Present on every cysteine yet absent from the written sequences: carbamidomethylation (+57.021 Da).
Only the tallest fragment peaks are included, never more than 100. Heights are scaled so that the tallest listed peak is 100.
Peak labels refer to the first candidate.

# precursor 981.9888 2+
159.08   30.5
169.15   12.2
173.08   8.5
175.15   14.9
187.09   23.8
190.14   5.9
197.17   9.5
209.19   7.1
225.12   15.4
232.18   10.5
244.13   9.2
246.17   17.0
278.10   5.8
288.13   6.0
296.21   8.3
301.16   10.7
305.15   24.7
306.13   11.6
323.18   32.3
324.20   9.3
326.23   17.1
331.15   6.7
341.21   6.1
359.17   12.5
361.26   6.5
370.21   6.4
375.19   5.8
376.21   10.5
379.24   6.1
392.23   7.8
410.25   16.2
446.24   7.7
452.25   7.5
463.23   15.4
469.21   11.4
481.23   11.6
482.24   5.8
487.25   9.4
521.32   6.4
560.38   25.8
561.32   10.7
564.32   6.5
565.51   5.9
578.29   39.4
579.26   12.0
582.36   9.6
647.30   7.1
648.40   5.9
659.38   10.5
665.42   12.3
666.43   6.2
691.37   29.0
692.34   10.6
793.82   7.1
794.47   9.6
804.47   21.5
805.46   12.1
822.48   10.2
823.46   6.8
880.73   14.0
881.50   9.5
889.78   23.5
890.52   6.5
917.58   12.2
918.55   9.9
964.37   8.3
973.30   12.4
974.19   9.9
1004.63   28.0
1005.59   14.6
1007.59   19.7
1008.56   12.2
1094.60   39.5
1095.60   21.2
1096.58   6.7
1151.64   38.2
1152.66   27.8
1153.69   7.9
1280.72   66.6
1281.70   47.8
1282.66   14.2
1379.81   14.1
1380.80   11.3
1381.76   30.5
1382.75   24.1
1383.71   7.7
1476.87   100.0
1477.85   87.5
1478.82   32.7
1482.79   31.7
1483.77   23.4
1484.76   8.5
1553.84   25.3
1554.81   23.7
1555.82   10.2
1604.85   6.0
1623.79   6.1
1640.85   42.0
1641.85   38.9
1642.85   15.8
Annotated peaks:
175.15 y1
232.18 y2
361.26 y3
521.32 y4
578.29 y5
691.37 y6
804.47 y7
917.58 y8
1004.63 y9
1151.64 y10
1280.72 y11
1379.81 y12
1476.87 y13
1604.85 y14
187.09 b2
244.13 b3
359.17 b4
487.25 b5
169.15 b2-H2O
341.21 b4-H2O
469.21 b5-H2O
665.42 b7-H2O
794.47 b8-H2O
159.08 a2
331.15 a4
973.30 precursor-H2O++
579.26 y5 isotope
692.34 y6 isotope
805.46 y7 isotope
1005.59 y9 isotope
1152.66 y10 isotope
1281.70 y11 isotope
1380.80 y12 isotope
1477.85 y13 isotope
Top hit: SVGDQPVEFSLLLGCEGR, probability 99%
Modified residues: only the fixed ones; Molecular formula: C84H135N23O29S; Precursor error: +5.8 ppm; Cleavages seen: 16 of 17; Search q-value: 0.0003; Taxon: Trypanosoma brucei; Observed mass: 1961.963 Da; Order not shown by the fragments: S1-V2

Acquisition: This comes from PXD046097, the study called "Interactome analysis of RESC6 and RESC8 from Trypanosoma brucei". The sample analysed here came from Trypanosoma brucei. Biotin labelling (100 µM, 20 min), mitochondrial isolation, streptavidin bead pulldown, SDS-aided on-bead precipitation and trypsin digestion; nano-LC on a 65 cm CSH C18 column, Orbitrap Fusion Lumos, DDA with HCD and ion trap MS2. Recorded for this sample: strain: procyclic form 29-13; material: mitochondrial extract; extract: streptavidin pulldown of biotinylated proteins; genotype: RESC6-TurboID, RESC14 RNAi. Digestion: trypsin. The mass spectrometer used was Orbitrap Fusion Lumos, with HCD as the fragmentation method. Fragment m/z values are accurate only to about 0.5.